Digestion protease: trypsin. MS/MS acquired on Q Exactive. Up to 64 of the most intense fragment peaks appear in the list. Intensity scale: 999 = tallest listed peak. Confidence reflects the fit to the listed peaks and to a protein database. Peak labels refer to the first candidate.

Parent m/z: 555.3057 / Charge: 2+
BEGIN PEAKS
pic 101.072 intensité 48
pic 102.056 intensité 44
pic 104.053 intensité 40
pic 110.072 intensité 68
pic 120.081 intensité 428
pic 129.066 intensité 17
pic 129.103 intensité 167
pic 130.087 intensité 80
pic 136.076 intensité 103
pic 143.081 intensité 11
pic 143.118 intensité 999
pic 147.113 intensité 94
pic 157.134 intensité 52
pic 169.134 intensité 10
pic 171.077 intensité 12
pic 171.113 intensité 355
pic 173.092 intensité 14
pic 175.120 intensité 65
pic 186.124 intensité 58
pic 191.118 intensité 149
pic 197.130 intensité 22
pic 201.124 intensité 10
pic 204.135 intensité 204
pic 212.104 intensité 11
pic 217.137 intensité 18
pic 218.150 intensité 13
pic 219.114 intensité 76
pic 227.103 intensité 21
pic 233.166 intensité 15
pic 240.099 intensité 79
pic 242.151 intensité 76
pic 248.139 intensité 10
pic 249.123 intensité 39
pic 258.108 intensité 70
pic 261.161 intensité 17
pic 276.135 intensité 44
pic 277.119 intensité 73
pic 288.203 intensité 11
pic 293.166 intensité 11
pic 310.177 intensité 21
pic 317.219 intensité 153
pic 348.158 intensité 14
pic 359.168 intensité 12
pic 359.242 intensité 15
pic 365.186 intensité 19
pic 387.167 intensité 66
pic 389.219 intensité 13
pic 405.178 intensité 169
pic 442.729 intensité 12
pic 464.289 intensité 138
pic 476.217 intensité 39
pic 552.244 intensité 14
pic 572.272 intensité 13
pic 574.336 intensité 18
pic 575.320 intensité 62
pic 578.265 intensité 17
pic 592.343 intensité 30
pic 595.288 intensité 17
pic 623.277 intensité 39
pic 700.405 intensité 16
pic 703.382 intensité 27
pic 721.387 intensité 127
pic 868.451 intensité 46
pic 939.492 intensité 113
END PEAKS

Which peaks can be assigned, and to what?
y1 +K at 147.113, y2 +G at 204.135, y3 +L at 317.219, y4 +F at 464.289, y5 +Q at 592.343, y6 +E at 721.387, y7 +F at 868.451, y8 +A at 939.492, b2 +GI at 171.113, b3 +A at 242.151, b4 +F at 389.219, y1-H2O at 129.103, y1-NH3 at 130.087, y2-H2O at 186.124, y5-NH3 at 575.320, y6-H2O at 703.382, a2 at 143.118, internal-AF-CO at 191.118, internal-AF at 219.114, internal-FL-CO at 233.166, internal-EQ-H2O at 240.099, internal-QF-CO at 248.139, internal-FE-CO at 249.123, internal-EQ at 258.108, internal-FL at 261.161, internal-QF at 276.135, internal-FE at 277.119, internal-AFE at 348.158, internal-FEQ-H2O at 387.167, internal-FEQ at 405.178, internal-AFEQ at 476.217, internal-FEQF at 552.244, imm Q at 101.072, imm E at 102.056, imm F at 120.081

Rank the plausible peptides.
GIAFEQFLGK (confidence 99%)

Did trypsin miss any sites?
Zero missed sites.

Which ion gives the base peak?
m/z 143.118 is due to a2, that is, the first 2 residues (GI), charge 1+, minus CO.